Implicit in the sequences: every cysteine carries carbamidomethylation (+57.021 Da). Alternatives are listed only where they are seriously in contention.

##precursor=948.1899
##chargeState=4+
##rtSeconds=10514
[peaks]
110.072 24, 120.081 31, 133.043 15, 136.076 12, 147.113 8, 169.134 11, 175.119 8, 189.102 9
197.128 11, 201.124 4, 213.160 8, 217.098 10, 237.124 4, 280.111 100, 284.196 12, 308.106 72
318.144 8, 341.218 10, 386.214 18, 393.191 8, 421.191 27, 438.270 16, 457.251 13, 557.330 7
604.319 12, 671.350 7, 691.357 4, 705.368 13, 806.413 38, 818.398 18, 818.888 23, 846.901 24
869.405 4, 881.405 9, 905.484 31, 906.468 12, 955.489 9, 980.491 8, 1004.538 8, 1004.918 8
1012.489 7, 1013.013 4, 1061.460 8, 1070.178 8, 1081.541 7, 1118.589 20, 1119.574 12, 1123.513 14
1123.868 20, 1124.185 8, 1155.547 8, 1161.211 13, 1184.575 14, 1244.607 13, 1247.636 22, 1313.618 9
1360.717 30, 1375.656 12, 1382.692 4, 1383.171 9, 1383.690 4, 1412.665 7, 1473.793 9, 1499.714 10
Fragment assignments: 175.12: y1; 386.21: y3; 457.25: y4; 604.32: y5; 705.37: y6; 806.41: y7; 905.48: y8; 1004.54: y9; 1118.59: y10; 1247.64: y11; 1360.72: y12; 1473.79: y13; 955.49: y17++; 1119.57: y20++; 1382.69: y24++; 1070.18: y28+++; 1123.51: y29+++; 1161.21: y30+++; 308.11: b2; 421.19: b3; 133.04: a1; 280.11: a2; 393.19: a3; 201.12: internal-VT; 110.07: imm. H; 120.08: imm. F; 136.08: imm. Y
Top hit: CFICNSQDPYHETLNPDSHLIENVVTTFAPNR isolated at M+1
Chance of being right: 55%
Competing matches: CFICNSQDPYHETLN[Deamidated]PDSHLIENVVTTFAPNR, probability 15%; CFICN[Deamidated]SQDPYHETLNPDSHLIENVVTTFAPNR, probability 10%; something else, probability 20%
Protein: Laminin subunit beta-1 (LAMB1, P07942)
Location: 76-107
Neutral mass: 3788.730 Da (M+1 peak)

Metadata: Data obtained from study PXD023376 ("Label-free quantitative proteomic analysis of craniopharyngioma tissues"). Sampled organism(s): Homo sapiens. Sample conditions: material: tumor tissue; clinical group: adamantinomatous craniopharyngioma. Protease used: trypsin. Run on Q Exactive Plus, fragmented with HCD.